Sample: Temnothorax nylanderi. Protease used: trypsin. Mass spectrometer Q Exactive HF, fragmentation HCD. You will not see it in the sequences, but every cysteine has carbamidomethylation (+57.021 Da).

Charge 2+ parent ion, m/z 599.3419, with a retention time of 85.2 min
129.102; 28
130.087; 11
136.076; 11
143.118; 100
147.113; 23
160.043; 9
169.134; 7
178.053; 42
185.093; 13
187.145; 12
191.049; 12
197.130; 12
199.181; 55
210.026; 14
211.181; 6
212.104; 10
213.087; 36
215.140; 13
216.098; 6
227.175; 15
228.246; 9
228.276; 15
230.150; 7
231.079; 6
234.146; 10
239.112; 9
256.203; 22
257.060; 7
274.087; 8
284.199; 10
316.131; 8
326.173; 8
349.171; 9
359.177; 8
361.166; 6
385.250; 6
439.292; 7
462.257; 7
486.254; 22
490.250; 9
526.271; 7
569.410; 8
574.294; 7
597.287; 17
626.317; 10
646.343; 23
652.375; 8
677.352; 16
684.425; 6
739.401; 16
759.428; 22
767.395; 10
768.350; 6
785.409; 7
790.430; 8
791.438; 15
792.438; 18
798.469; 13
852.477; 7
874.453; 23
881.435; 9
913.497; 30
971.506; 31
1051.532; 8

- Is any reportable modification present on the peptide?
  Negative.

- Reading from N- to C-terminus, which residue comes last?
  K, that is, lysine.

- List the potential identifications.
  IIPDIGVDIDK (confidence 99%)

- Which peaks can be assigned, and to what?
  y1-18 (129.102), y1-17 (130.087), y1 (147.113), a2 (199.181), b2 (227.175), int(IPD) (326.173), y9^2 (486.254), y4 (490.250), int(PDIGVD) (597.287), y6 (646.343), y7 (759.428), y8 (874.453), y9 (971.506)

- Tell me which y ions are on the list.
  y1, y4, y6, y7, y8 and y9.